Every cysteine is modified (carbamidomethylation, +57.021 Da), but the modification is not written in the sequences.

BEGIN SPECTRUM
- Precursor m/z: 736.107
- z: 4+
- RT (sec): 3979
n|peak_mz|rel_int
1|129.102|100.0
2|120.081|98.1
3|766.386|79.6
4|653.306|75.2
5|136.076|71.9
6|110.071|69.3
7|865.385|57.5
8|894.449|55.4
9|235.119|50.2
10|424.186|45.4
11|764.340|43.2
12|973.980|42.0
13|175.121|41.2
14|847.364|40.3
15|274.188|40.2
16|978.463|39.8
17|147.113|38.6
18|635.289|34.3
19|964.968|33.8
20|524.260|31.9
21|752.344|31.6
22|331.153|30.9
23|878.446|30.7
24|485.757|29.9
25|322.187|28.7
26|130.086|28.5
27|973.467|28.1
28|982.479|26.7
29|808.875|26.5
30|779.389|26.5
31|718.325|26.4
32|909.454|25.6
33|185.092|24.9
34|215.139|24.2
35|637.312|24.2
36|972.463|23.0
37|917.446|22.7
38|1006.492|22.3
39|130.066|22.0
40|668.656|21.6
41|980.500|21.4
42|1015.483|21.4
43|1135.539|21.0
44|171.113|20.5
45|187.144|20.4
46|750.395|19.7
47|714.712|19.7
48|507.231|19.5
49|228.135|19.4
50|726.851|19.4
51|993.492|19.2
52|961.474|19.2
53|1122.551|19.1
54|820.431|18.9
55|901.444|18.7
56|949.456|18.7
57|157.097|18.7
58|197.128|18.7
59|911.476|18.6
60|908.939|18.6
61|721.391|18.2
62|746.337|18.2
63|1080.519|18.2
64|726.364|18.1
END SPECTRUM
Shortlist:
1) HPNGTQETILLNHTFNETQIEW[Oxidation]FR, 90%
Calculated monoisotopic mass: 2940.4155 Da; Explained intensity: 54%; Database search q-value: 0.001; Observed mass: 2940.399 Da; Residues the ladder does not order: H1-P2, N3-T5, L10-N16
Interpreted peaks: imm(H) = 110.071 | imm(F) = 120.081 | y_1 = 175.121 | internal TI-CO = 187.144 | internal TI-H2O = 197.128 | internal TI = 215.139 | internal LN = 228.135 | b_2 = 235.119 | y_2 = 322.187 | b_3-H2O = 331.153 | b_8-H2O++ = 424.186 | b_5 = 507.231 | y_3 = 524.260 | b_6 = 635.289 | y_4 = 653.306 | b_7 = 764.340 | y_5 = 766.386 | b_8-H2O = 847.364 | b_8 = 865.385 | y_6 = 894.449 | b_16++ = 909.454 | y_14-NH3++ = 917.446 | b_17-H2O++ = 964.968 | y_15-H2O++ = 973.467 | b_17++ = 973.980 | b_9 = 978.463 | y_15++ = 982.479 | b_18-H2O++ = 1015.483

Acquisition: Species listed for the study: Homo sapiens and Mus musculus. Sample details: strain: C57BL/6; material: cerebellum; genotype: Sacs knockout; extract: whole tissue lysate (8 M urea); method: Orbitrap Exploris 480. Enzyme: trypsin. The spectra were recorded with HCD fragmentation.